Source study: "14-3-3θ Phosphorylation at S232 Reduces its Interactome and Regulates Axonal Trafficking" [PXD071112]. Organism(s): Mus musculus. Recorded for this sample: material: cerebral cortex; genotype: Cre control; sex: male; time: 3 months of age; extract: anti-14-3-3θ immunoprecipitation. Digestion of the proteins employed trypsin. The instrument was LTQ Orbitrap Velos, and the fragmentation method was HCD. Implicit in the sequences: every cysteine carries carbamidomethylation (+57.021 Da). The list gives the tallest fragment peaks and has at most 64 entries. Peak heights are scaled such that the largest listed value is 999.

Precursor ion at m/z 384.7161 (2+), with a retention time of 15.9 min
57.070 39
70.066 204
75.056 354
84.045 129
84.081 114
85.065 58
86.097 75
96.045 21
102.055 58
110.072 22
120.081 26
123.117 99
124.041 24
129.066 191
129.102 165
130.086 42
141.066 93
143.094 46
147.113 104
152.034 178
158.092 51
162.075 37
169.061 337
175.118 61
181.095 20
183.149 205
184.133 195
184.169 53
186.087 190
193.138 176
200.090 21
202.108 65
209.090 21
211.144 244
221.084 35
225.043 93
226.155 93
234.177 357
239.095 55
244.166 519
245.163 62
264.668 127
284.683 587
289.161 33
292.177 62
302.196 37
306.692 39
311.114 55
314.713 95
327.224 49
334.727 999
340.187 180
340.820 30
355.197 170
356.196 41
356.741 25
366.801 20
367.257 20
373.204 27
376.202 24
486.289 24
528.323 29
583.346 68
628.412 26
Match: GQPLEPK
Reliability: near certain, 99%
Modified residues: none
Chemical formula: C34H57N9O11
Theoretical neutral mass: 767.4178 Da
Precursor error: -0.1 ppm
Share of listed intensity explained: 34%
Bond coverage: 5 of 6
Measured neutral mass: 767.418 Da
Residues the ladder does not order: G1-Q2
Peaks accounted for: 147.113 = y1; 244.166 = y2; 373.204 = y3; 486.289 = y4; 583.346 = y5; 292.177 = y5++; 186.087 = b2; 129.102 = y1-H2O; 130.086 = y1-NH3; 226.155 = y2-H2O; 355.197 = y3-H2O; 169.061 = b2-NH3; 158.092 = a2; 376.202 = prec-NH3++; 340.187 = int PLE; 70.066 = imm P; 84.045 = imm E-H2O; 84.081 = imm K-NH3; 86.097 = imm L/I; 102.055 = imm E